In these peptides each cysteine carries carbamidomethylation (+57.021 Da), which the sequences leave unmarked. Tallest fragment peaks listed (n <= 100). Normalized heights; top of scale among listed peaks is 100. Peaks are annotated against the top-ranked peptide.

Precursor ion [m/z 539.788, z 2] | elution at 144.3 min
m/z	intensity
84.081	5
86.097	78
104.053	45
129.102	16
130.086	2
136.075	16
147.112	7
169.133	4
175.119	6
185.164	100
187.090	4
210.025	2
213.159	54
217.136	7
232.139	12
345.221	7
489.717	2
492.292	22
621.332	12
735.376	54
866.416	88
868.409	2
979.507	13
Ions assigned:
* 86.097 = Imm-L/I
* 104.053 = Imm-M
* 175.119 = y1
* 185.164 = a2
* 213.159 = b2
* 232.139 = y2
* 345.221 = y3
* 492.292 = y4
* 621.332 = y5
* 735.376 = y6
* 866.416 = y7
* 979.507 = y8
Top candidate: VLMNEFIGR
Est. probability: 99%
Lower-ranked matches: none close
Mods: none
Calculated monoisotopic mass: 1077.5641 Da
Species: Pseudomonas putida

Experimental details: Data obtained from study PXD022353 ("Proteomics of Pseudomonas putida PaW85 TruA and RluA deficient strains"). Species sampled: Pseudomonas putida KT2440. The proteins underwent trypsin digestion. Run on LTQ Orbitrap XL.